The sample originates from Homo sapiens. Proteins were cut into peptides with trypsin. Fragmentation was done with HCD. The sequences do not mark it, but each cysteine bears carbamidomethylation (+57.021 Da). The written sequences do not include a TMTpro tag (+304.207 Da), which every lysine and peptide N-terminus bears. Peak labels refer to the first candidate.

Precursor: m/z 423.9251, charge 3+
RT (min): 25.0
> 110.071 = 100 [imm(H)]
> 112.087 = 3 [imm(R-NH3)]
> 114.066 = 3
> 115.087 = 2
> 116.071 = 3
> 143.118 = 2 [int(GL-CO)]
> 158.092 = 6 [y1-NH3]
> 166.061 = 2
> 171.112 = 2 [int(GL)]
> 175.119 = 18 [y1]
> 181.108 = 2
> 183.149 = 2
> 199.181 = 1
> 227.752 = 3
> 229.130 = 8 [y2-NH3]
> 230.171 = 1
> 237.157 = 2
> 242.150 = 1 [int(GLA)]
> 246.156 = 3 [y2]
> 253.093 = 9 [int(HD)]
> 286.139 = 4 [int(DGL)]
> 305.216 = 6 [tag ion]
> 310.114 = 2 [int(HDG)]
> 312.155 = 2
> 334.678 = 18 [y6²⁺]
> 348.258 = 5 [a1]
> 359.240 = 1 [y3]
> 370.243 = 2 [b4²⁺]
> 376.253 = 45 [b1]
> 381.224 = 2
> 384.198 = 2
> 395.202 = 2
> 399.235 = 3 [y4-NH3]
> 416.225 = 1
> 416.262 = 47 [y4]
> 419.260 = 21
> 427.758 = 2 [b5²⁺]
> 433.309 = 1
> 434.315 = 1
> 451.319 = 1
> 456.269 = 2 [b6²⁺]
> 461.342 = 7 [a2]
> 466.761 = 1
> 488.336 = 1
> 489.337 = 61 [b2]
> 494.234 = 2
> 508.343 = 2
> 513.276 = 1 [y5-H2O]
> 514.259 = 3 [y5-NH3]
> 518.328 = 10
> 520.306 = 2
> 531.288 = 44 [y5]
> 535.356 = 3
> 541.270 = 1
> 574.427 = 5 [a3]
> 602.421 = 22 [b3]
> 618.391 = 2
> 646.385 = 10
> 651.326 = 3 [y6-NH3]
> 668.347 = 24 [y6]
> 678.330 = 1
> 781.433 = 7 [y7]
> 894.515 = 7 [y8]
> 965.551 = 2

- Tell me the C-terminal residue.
  That is arginine (R).

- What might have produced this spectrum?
  ALIHDGLAR - confident

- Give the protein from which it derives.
  Small ribosomal subunit protein eS12 (RPS12, P25398), residues 25 to 33.

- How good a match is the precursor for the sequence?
  Calculated m/z 423.9248 implies an error of +0.7 ppm.

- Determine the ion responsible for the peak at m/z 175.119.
  m/z 175.119 = y1; the last residue (R), charge 1+.

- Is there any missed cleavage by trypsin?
  Missed sites: 0.